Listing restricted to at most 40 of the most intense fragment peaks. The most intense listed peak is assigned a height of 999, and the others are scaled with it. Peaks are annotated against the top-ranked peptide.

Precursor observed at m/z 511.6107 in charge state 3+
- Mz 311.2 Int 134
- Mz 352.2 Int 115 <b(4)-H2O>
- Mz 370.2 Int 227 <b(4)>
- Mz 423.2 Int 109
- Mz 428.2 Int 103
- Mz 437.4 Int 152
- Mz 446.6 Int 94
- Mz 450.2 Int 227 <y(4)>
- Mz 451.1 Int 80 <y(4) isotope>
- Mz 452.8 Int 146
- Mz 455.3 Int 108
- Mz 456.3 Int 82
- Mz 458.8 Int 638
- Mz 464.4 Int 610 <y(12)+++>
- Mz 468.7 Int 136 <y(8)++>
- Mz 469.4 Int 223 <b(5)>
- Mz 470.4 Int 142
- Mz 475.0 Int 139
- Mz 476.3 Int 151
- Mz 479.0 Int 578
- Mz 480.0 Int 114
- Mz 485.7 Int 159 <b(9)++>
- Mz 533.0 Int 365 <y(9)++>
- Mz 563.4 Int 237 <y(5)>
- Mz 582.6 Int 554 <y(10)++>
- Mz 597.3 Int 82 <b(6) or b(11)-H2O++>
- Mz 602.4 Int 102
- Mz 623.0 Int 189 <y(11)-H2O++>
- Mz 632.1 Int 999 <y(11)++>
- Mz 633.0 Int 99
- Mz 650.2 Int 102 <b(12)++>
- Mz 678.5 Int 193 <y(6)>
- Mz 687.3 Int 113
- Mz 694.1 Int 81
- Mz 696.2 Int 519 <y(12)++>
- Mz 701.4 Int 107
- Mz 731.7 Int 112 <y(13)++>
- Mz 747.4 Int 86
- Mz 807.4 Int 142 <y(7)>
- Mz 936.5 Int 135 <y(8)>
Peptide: AAKVVKEEDLKSSE
Posterior probability: 0.99
Modifications: none
Formula: C65H113N17O25
Bonds covered: 11 of 13
Measured neutral mass: 1531.810 Da

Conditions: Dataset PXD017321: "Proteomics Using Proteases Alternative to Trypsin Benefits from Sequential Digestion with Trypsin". Sample from Schizosaccharomyces pombe OY26. The sample: strain: oy26; material: whole cell lysate; extract: in-gel digest with GluC. Proteins were cut into peptides with Glu-C. Fragmentation was carried out by CID, with LTQ Orbitrap Elite as the instrument. Fragments were measured at unit resolution, so match them within 0.5 m/z.